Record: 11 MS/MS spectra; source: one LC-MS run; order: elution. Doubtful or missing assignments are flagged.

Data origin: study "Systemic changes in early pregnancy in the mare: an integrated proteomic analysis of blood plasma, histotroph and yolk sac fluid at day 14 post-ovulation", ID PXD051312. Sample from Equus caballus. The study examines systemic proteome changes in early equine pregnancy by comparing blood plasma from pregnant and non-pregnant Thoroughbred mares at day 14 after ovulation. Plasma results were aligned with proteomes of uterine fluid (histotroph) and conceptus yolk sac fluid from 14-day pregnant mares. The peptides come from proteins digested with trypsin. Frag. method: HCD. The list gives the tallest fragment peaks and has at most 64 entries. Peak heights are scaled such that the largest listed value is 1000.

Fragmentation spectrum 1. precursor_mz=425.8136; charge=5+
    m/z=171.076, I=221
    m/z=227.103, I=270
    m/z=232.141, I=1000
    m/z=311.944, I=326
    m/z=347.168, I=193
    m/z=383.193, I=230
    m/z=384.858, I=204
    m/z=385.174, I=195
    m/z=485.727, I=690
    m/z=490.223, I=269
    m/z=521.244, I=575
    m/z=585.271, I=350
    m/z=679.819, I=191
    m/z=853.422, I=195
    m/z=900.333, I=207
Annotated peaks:
y2 +GR 232.14
y3 +D 347.17
y8++ 485.73
y9++ +A 521.24
y10++ +Q 585.27
internal PE 227.10
First choice: VKPEVSQSTQAHESNRDGR - highly likely
Formula: C85H141N31O33 | Bond coverage: 5 of 18 | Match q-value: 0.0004 | Species: Equus caballus

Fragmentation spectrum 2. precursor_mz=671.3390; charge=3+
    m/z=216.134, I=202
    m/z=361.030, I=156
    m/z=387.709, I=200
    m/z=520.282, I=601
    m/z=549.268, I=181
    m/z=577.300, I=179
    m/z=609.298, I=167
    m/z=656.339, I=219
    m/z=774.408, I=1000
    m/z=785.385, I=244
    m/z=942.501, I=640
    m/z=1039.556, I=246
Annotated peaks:
y5 549.27
y7 +PK 774.41
y7++ 387.71
y9 +PA 942.50
y10 +P 1039.56
y10++ 520.28
y12++ +GG 577.30
y14++ +AS 656.34
y16++ +EE 785.39
internal SK 216.13
First choice: VSKQEEASGGPPAPKAESSR - highly likely
Formula: C83H138N26O32 | Bond coverage: 7 of 19 | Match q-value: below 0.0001 | Species: Equus caballus

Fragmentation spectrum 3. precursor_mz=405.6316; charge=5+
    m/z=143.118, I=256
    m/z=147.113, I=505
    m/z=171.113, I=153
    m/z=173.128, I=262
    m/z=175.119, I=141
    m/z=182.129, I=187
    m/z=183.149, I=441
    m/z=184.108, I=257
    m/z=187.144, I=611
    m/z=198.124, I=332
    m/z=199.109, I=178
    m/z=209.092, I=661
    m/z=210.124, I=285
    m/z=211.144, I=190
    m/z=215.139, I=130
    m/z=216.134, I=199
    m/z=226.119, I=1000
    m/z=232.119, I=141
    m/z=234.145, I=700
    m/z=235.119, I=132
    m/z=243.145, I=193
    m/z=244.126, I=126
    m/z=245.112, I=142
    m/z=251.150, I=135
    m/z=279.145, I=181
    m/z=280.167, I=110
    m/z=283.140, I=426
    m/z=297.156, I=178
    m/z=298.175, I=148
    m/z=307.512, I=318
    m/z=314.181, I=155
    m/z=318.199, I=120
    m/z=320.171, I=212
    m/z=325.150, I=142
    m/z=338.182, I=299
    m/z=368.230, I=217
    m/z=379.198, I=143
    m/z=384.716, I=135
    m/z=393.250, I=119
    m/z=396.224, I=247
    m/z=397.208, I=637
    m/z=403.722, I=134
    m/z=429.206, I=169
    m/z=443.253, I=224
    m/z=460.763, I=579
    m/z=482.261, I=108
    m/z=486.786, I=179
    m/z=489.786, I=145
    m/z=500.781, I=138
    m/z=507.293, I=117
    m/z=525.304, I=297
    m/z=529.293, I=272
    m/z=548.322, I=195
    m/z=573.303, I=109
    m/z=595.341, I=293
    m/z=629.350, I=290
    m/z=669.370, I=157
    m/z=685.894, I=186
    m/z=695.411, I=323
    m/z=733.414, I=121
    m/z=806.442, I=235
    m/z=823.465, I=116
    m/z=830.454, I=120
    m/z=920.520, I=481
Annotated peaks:
y1 +K 147.11
y2 +S 234.15
y3 +Y 397.21
y3++ 199.11
y4 +K 525.30
y6 +GI 695.41
y7 +Q 823.47
y8 +P 920.52
y8++ 460.76
y8+++ 307.51
y9++ +H 529.29
y11++ +SI 629.35
y12++ +L 685.89
b2 +NK 243.15
b3 +A 314.18
b4 +D 429.21
y2-H2O 216.13
y3-H2O 379.20
y4-H2O 507.29
y7-NH3 806.44
y7-NH3++ 403.72
b2-NH3 226.12
b3-NH3 297.16
internal GI-CO 143.12
internal GI 171.11
internal PL-CO 183.15
internal PL 211.14
internal HP 235.12
internal IH 251.15
internal PLS-H2O 280.17
internal PQG 283.14
internal PLS 298.18
internal SIH-H2O 320.17
internal SIH 338.18
internal PQGI 396.22
internal PLSIH 548.32
First choice: NKADKPLSIHPQGIKYSK - almost certain
Formula: C91H150N26O26 | Bond coverage: 13 of 17 | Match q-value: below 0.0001 | Species: Equus caballus

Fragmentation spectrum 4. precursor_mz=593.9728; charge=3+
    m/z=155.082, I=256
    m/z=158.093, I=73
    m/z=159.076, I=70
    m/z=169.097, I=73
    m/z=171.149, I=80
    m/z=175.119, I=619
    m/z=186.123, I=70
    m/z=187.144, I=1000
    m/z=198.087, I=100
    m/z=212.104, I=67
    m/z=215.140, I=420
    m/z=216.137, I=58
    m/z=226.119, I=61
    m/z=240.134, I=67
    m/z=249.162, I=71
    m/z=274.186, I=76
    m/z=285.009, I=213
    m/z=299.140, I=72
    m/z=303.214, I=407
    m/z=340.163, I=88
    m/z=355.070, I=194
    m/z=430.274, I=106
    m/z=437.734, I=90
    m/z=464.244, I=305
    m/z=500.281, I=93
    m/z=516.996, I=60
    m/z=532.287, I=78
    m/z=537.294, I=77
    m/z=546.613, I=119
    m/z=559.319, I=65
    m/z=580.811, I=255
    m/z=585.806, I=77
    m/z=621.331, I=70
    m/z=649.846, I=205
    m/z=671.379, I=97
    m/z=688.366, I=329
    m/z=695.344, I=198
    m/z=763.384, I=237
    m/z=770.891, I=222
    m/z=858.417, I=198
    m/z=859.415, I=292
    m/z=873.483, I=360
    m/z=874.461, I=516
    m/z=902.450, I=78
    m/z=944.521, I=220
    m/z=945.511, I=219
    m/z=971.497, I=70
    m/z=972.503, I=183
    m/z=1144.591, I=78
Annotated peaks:
y1 +R 175.12
y4 +ALA 430.27
y5 +E 559.32
y6 +E 688.37
y8 +GK 873.48
y9 +A 944.52
y11 +AE 1144.59
y12++ +P 621.33
y13++ +G 649.85
y16++ +GGQ 770.89
y17+++ +P 546.61
b3 +AAP 240.13
y1-NH3 158.09
y9-NH3++ 464.24
internal PGG 212.10
internal APG 226.12
internal PGGQ 340.16
First choice: AAPGGQGPAEAGKEEALAR - almost certain
Formula: C74H122N24O27 | Bond coverage: 11 of 18 | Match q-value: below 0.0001 | Species: Equus caballus

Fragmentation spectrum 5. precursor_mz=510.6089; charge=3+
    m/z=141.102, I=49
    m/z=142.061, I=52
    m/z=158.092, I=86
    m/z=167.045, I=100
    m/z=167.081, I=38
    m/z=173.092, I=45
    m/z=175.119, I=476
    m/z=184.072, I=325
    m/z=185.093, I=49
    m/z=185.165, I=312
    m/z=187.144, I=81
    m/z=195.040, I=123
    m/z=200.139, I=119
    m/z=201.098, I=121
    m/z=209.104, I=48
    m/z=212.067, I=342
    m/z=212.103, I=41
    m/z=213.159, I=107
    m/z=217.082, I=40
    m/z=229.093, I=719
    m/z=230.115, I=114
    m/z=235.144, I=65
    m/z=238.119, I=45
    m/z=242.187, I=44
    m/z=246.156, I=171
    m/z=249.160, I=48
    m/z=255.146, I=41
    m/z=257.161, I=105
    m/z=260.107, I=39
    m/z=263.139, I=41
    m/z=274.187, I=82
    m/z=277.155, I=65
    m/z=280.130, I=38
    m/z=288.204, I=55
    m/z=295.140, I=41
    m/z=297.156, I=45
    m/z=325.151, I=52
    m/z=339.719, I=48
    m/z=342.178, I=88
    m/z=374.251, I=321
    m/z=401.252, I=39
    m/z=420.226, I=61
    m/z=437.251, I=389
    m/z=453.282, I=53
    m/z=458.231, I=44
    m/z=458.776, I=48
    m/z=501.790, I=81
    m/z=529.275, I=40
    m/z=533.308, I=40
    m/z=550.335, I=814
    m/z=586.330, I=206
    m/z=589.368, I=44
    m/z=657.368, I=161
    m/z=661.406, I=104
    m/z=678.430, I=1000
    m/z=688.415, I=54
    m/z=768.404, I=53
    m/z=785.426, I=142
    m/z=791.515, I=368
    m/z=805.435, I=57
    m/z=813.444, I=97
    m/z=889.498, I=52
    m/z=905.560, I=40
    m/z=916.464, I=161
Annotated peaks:
y3 +ARK 374.25
y5 +PD 586.33
y6 +A 657.37
y7 +Q 785.43
y8 +M 916.46
b2 +VL 213.16
y7-NH3 768.40
a2 185.17
First choice: VLATTQMQAPDARK - highly likely
Formula: C64H112N20O21S | Bond coverage: 6 of 13 | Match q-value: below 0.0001
Probable second peptide in the scan: NNIKLYVR, 2+, precursor 510.30. Ions: y1 175.12, b2 229.09, y2 274.19, b3 342.18, y3 437.25, y4 550.34, y5 678.43, y6 791.52, y7 905.56

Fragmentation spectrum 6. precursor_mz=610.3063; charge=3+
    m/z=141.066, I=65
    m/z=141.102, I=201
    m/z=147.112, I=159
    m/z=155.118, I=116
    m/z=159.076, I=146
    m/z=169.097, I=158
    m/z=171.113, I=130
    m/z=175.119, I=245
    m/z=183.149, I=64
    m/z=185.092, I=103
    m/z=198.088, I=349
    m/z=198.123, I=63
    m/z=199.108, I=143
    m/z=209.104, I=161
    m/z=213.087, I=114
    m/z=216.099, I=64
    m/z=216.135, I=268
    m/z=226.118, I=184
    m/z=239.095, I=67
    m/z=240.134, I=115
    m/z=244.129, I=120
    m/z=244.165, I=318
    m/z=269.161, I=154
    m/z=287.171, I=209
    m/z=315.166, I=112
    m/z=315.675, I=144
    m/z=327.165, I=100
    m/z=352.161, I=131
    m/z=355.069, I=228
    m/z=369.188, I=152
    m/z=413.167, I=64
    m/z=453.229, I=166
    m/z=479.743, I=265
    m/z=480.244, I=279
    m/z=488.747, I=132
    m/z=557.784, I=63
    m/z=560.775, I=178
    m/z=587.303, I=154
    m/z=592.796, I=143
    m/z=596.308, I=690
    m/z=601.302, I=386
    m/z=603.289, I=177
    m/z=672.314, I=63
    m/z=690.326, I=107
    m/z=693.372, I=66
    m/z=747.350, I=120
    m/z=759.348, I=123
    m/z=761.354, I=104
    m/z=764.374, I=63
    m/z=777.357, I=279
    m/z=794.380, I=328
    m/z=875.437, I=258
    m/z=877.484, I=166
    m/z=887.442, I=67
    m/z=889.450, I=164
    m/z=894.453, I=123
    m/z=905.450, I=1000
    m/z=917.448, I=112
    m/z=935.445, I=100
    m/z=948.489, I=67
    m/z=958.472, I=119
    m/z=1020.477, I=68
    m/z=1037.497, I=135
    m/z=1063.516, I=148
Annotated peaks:
y1 +K 147.11
y2 +P 244.17
y8 935.45
b9 894.45
y8-H2O 917.45
b2-NH3 169.10
First choice: GKKPAEDPANDTVDFPK - about even

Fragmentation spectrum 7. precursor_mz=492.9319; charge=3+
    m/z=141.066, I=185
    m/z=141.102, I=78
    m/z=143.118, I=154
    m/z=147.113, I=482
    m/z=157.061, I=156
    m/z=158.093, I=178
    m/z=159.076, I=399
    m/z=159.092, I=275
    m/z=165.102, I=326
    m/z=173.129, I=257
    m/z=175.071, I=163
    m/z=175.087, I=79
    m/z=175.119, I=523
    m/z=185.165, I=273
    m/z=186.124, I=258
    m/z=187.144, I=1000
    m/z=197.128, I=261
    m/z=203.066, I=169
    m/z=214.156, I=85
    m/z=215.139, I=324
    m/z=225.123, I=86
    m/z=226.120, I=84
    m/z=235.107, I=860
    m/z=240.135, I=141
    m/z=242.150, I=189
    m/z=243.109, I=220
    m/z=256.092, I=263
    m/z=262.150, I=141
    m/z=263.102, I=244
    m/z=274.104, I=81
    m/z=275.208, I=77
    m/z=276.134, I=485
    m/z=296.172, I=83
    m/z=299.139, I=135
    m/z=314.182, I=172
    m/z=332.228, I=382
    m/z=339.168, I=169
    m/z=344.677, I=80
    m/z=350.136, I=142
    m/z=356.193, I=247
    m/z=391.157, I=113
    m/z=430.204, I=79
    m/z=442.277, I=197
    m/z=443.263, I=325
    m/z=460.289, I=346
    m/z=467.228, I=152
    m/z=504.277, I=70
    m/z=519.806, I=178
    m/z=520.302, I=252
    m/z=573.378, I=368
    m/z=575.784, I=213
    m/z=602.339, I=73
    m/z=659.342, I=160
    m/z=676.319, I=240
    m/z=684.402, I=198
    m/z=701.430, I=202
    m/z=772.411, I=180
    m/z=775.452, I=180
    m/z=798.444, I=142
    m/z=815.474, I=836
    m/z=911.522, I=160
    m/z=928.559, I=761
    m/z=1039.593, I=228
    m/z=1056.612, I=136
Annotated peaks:
y1 +K 147.11
y2 +K 275.21
y3 +G 332.23
y4 +Q 460.29
y5 +L 573.38
y6 +Q 701.43
y7 +N 815.47
y8 +L 928.56
y9 +Q 1056.61
y10++ +F 602.34
b2 +AS 159.08
b3 +D 274.10
y4-H2O 442.28
y4-NH3 443.26
y6-NH3 684.40
y7-NH3 798.44
y8-NH3 911.52
y9-NH3 1039.59
y9-NH3++ 520.30
b2-H2O 141.07
b3-H2O 256.09
internal QGK 314.18
internal SDF 350.14
internal QLN 356.19
First choice: ASDFQLNQLQGKK - almost certain
Formula: C64H105N19O21 | Bond coverage: 11 of 12 | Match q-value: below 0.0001 | Species: Equus caballus

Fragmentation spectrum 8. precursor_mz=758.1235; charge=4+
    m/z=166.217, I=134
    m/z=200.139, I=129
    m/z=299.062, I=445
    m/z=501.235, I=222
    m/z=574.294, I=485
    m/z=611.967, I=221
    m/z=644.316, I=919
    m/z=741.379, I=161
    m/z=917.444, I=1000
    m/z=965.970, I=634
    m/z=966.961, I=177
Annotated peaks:
y6 574.29
y11++ 501.24
y18++ 917.44
y18+++ 611.97
y19++ +P 965.97
y19+++ 644.32
b2 +AK 200.14
First choice: AKVETPPMSASPPQQRPPEPGTGDSAGPSR - about even

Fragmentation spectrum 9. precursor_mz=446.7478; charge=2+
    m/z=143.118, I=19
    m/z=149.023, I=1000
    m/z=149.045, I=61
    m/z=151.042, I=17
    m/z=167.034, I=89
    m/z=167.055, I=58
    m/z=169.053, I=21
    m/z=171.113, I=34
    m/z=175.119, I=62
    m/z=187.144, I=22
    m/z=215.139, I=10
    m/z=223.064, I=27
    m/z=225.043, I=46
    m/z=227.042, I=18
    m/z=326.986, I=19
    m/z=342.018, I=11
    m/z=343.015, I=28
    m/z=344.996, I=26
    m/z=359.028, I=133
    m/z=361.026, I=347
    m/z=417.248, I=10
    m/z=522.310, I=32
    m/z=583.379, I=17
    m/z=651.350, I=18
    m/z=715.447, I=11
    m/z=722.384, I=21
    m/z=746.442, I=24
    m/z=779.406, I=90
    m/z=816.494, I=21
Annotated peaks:
y1 +R 175.12
y4 +FLS 522.31
y5 +E 651.35
y6 +A 722.38
y7 +G 779.41
b2 +IG 171.11
a2 143.12
First choice: IGAEFLSR - highly likely
Formula: C40H65N11O12 | Bond coverage: 5 of 7 | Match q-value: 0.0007

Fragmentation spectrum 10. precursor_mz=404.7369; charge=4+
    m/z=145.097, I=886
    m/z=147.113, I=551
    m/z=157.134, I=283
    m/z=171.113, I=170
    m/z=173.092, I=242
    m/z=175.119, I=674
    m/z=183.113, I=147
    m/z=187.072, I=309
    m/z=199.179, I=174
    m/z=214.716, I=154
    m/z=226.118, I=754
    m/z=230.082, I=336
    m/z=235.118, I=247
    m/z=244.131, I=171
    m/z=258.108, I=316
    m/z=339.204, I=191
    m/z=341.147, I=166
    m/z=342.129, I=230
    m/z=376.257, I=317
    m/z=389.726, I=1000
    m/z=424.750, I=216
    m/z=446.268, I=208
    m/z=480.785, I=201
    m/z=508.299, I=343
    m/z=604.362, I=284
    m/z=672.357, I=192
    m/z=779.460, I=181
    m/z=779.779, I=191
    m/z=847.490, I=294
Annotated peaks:
y1 +K 147.11
y3 +TK 376.26
y5 +LD 604.36
y7 +DK 847.49
y8++ +L 480.79
b2 +TA 173.09
a2 145.10
internal GEA 258.11
First choice: TALGEALLDKLDTKK - highly likely
Formula: C71H126N18O24 | Bond coverage: 6 of 14 | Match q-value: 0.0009 | Species: Equus caballus

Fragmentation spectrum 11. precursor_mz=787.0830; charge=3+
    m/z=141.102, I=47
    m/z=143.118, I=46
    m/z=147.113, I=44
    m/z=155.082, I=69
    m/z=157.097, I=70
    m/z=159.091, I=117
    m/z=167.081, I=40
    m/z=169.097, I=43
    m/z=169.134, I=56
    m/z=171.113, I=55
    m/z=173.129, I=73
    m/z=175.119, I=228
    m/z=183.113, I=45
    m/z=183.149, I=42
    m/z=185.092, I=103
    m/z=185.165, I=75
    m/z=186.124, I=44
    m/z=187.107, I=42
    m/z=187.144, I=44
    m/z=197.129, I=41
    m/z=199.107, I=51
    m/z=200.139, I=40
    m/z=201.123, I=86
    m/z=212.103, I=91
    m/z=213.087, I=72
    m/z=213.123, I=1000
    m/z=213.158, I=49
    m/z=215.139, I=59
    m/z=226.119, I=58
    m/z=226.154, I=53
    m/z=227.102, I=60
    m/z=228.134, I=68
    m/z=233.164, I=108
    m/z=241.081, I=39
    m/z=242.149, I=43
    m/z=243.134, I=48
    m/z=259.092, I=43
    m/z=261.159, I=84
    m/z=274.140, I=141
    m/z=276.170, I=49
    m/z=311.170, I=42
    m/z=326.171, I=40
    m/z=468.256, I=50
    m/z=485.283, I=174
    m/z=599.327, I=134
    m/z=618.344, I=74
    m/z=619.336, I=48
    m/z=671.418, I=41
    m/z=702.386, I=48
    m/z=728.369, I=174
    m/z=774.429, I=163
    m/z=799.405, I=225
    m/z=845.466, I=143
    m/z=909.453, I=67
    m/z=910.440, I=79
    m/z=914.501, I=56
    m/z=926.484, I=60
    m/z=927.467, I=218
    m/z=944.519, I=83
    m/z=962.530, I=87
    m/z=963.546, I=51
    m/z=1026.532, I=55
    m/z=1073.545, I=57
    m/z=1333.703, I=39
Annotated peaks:
y1 +R 175.12
y4 +PNV 485.28
y5 +N 599.33
y6 +E 728.37
y7 +A 799.41
y8 +Q 927.47
y9 +V 1026.53
b2 +LF 261.16
b8 962.53
b11 +LEE 1333.70
y4-NH3 468.26
y8-H2O 909.45
y8-NH3 910.44
b8-H2O 944.52
a2 233.16
internal PNV 311.17
internal PDL 326.17
First choice: LFFKPDLTLEEVQAENPNVR - highly likely
Formula: C107H167N27O33 | Bond coverage: 9 of 19 | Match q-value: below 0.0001 | Species: Equus caballus